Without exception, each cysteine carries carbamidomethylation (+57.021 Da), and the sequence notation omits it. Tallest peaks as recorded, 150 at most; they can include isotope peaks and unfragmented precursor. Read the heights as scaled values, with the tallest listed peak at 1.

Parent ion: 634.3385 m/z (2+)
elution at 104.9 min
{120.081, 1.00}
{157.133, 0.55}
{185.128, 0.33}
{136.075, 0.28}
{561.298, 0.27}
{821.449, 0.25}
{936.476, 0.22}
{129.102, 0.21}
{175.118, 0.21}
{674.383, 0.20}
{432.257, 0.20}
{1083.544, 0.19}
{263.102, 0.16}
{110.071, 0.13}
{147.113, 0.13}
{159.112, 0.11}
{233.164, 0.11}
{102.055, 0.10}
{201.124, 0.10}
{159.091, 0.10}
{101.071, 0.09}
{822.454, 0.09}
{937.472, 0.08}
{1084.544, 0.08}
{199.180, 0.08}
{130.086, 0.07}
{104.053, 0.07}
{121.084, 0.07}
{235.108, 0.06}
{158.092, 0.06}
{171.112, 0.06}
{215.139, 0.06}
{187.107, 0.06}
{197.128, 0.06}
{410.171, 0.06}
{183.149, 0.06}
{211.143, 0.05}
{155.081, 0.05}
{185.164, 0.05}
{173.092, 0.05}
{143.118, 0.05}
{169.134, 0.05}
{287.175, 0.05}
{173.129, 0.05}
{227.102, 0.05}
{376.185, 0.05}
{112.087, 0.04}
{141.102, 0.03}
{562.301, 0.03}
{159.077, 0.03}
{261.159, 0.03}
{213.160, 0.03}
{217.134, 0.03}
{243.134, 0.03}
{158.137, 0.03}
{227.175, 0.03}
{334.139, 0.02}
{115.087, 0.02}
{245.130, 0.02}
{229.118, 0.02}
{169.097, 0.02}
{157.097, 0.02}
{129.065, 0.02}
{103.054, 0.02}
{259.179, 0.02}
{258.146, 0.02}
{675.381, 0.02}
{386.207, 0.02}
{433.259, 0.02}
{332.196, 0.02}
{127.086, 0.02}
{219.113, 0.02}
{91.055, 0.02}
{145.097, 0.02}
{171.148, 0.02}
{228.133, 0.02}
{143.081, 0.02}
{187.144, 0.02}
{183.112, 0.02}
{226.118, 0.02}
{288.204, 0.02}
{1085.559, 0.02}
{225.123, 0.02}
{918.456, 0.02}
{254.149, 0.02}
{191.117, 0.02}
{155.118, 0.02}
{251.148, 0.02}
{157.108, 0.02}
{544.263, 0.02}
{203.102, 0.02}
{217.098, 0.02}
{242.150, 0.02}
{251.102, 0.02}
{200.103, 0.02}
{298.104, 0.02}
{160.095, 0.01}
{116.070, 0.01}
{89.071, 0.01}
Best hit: ALFDFLEGSLR, 0.99
PTMs: none
Formula: C59H90N14O17
Precursor error: +1.3 ppm
Protein match: Coatomer subunit gamma (PANT1444_LOCUS10845, A0A7S0ENX7)
Residues: 280-290
Protein's organism: Phaeocystis antarctica
Precursor neutral mass: 1266.662 Da
Assigned peaks: {"175.118": "y1", "288.204": "y2", "432.257": "y4", "561.298": "y5", "674.383": "y6", "821.449": "y7", "936.476": "y8", "1083.544": "y9", "185.128": "b2", "332.196": "b3", "157.108": "y1-18", "158.092": "y1-17", "157.133": "a2", "173.129": "SL-28 internal", "183.112": "SL-18 internal", "201.124": "SL internal", "215.139": "LE-28 internal", "225.123": "LE-18 internal", "233.164": "LF-28 internal", "235.108": "FD-28 internal", "243.134": "LE internal", "258.146": "GSL internal", "261.159": "LF internal", "263.102": "FD internal", "376.185": "LFD internal", "410.171": "FDF internal", "102.055": "imm(E)", "112.087": "imm(R-17)", "120.081": "imm(F)", "121.084": "imm(F) isotope", "158.137": "a2 isotope", "433.259": "y4 isotope", "562.301": "y5 isotope", "675.381": "y6 isotope", "822.454": "y7 isotope", "937.472": "y8 isotope", "1084.544": "y9 isotope"}

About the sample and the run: The analysed material came from Phaeocystis antarctica. The study examines how the Antarctic haptophyte Phaeocystis antarctica responds to a matrix of iron and vitamin B12 conditions, testing whether it requires B12. Cultures were analysed by label-free shotgun proteomics with proteogenomics, which detected a B12-independent methionine synthase fusion protein (MetE-fusion). Peptides were produced with trypsin as the protease. Data were collected on Q Exactive.